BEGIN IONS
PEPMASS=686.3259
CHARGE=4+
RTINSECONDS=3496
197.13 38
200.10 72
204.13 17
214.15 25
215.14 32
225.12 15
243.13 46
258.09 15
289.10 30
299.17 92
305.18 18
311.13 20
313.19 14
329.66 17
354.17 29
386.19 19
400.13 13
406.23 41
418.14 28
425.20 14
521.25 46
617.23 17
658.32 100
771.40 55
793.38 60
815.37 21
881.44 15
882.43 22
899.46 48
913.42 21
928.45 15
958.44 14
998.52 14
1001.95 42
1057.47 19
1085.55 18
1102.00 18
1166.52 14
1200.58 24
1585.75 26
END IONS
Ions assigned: 204.13 (y2), 305.18 (y3), 406.23 (y4), 521.25 (y5), 658.32 (y6), 329.66 (y6++), 771.40 (y7), 899.46 (y8), 998.52 (y9), 1085.55 (y10), 1200.58 (y11), 1585.75 (y14), 793.38 (y14++), 1001.95 (y17++), 815.37 (y21+++), 299.17 (b3), 881.44 (y8-H2O), 1057.47 (y18-NH3++), 913.42 (b16-H2O++), 200.10 (int AQ), 215.14 (int LE-CO), 225.12 (int LE-H2O), 243.13 (int LE), 258.09 (int PC(+57.02)), 289.10 (int QC(+57.02)), 313.19 (int AQL), 386.19 (int PC(+57.02)K), 400.13 (int C(+57.02)QE-H2O), 418.14 (int C(+57.02)QE)
Proposed sequence: VAQLEAQC(+57.02)QEPC(+57.02)KDSVQIHDTTGK
P(correct): 99%
Formula: C112H184N34O42S2
Monoisotopic mass: 2741.2749 Da
Precursor mass error: -0.1 ppm
Matched intensity: 81%
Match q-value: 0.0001
Observed mass: 2741.274 Da
Order not shown by the fragments: V1-Q3, L4-Q7, C8-E10, P11-K13, G23-K24

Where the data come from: Protease: trypsin. The mass spectrometer used for acquisition was Q Exactive Plus.